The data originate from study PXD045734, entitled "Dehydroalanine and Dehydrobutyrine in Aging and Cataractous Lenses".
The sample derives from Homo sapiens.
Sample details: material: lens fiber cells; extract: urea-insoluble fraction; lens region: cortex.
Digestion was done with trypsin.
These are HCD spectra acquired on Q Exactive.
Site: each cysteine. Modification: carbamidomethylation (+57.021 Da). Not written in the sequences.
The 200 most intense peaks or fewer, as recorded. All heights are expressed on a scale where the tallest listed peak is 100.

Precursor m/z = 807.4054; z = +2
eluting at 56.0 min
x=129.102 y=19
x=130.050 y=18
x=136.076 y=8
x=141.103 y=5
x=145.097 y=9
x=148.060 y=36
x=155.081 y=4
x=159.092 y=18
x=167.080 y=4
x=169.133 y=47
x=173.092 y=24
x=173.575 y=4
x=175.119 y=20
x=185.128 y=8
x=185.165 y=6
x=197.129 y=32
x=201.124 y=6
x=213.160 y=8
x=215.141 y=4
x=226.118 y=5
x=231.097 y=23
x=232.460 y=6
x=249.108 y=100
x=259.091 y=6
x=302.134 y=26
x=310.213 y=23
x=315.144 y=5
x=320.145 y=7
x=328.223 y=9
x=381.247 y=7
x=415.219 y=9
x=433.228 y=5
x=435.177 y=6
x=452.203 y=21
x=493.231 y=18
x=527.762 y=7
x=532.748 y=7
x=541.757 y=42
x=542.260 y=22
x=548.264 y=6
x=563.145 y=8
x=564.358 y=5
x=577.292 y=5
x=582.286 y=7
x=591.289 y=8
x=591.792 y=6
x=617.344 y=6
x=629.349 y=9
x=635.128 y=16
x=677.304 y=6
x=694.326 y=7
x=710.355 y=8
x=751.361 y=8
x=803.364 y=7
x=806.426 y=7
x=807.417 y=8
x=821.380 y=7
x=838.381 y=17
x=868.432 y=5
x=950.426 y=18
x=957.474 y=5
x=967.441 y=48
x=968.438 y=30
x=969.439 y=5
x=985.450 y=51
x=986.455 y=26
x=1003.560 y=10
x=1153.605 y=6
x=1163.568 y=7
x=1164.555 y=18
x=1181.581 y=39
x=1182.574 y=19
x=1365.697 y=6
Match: QWHLEGSFPVLATE
Confidence in the match: almost certain
Runners-up: none
Modified residues: none | Calculated mass: 1612.7886 Da | Error: +4.8 ppm | Matched intensity: 78% | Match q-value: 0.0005 | Protein: Beta-crystallin B1 (CRYBB1, P53674) | Residues: 236-249 | Precursor neutral mass: 1612.796 Da | Peptide ends: one end was not made by the enzyme | Residues whose order the peaks leave open: Q1-W2, L4-E5, G6-S7
Assigned peaks:
130.050	y1-H2O
145.097	int AT-CO
148.060	y1
155.081	int AT-H2O
159.092	immonium W
169.133	int PV-CO
173.092	int AT
185.128	int LA
185.165	int VL-CO
197.129	int PV
213.160	int VL
231.097	y2-H2O
249.108	y2
302.134	y3-H2O
310.213	int PVL
315.144	b2
320.145	y3
381.247	int PVLA
415.219	y4-H2O
433.228	y4
435.177	b3-NH3
452.203	b3
493.231	b8^2+
532.748	b9-H2O^2+
541.757	b9^2+
542.260	b9^2+ isotope
548.264	b4-NH3
582.286	b10-H2O^2+
591.289	b10^2+
591.792	b10^2+ isotope
629.349	y6
677.304	b5-NH3
694.326	b5
838.381	b7
967.441	b8-H2O
968.438	b8-H2O isotope
969.439	b8-H2O 2nd isotope
985.450	b8
986.455	b8 isotope
1163.568	b10-H2O
1164.555	b10-NH3
1181.581	b10
1182.574	b10 isotope
1365.697	b12